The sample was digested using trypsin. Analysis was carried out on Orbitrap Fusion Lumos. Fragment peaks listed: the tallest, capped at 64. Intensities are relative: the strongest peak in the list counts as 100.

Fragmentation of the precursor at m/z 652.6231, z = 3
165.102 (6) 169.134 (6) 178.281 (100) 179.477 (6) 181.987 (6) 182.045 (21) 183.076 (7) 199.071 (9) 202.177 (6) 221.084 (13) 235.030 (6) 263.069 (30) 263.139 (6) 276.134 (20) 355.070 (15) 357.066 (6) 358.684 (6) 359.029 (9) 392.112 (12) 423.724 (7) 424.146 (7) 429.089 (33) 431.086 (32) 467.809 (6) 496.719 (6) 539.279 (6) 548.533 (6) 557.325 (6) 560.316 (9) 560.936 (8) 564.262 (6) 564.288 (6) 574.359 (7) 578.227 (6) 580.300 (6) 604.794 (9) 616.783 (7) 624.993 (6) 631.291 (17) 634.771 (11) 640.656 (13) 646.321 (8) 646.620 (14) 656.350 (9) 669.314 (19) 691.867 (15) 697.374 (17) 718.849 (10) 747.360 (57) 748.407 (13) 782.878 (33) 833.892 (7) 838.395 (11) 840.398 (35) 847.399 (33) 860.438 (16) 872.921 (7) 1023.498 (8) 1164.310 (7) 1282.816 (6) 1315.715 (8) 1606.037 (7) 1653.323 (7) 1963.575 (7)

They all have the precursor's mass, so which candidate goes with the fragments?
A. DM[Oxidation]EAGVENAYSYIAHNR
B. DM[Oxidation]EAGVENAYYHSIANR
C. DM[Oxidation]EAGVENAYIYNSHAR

B: DM[Oxidation]EAGVENAYYHSIANR. A count of matched b and y ions gives 10 for A, 12 for B and 10 for C.

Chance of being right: 0.99
Peak labels: 199.071 = b_2-CH4SO | 263.069 = b_2 | 392.112 = b_3 | 560.316 = y_5 | 604.794 = y_10++ | 631.291 = precursor-CH4SO+++ | 646.620 = precursor-H2O+++ | 669.314 = y_11++ | 697.374 = y_6 | 718.849 = y_12++ | 747.360 = y_13++ | 782.878 = y_14++ | 838.395 = y_15-H2O++ | 847.399 = y_15++ | 860.438 = y_7 | 1023.498 = y_8